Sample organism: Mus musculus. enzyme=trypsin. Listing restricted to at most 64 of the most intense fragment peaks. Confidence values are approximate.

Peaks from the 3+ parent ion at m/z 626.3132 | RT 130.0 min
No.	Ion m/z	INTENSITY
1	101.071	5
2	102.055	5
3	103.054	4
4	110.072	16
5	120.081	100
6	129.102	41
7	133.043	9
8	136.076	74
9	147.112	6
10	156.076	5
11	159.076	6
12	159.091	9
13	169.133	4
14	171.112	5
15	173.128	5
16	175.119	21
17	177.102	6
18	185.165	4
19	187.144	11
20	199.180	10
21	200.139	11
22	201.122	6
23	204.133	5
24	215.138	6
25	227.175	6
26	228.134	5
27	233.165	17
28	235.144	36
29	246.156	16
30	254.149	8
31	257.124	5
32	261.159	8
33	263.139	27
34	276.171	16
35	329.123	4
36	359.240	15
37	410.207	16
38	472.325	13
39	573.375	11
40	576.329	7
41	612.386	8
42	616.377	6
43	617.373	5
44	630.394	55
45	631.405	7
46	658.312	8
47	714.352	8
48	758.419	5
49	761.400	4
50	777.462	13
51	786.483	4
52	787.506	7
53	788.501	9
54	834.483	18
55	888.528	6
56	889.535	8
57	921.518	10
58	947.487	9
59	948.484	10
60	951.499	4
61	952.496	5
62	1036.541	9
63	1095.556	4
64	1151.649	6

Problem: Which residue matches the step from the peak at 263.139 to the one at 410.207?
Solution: Gap of 147.068 observed, consistent with residue mass 147.068 for phenylalanine (F).

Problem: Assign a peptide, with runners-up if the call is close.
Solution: YVFITGC[+57.0215]DSGFGTLLAR (confidence 0.99)

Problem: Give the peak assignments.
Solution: [(120.08, "imm F"), (136.08, "imm Y"), (630.39, "y6"), (235.14, "a2"), (263.14, "b2"), (175.12, "y1"), (834.48, "y8"), (233.17, "int. FI-CO"), (246.16, "y2"), (410.21, "b3"), (359.24, "y3"), (472.33, "y4"), (777.46, "y7"), (187.14, "int. IT-CO"), (573.38, "y5"), (921.52, "y9"), (199.18, "int. LL-CO"), (133.04, "imm C(cam)"), (1036.54, "y10"), (261.16, "int. FI"), (612.39, "y6-H2O"), (215.14, "int. IT"), (227.18, "int. LL"), (159.08, "int. TG")]

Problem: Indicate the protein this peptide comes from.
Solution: Retinol dehydrogenase 16 (Rdh16, O54909), residues 31 to 47.

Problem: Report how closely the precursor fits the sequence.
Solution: Error in ppm: -0.6 (calculated m/z 626.3136).

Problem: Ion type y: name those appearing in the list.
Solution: y1, y2, y3, y4, y5, y6, y7, y8, y9 and y10.

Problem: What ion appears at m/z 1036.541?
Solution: The ion at m/z 1036.541 is y10, corresponding to the last 10 residues (DSGFGTLLAR), charge 1+.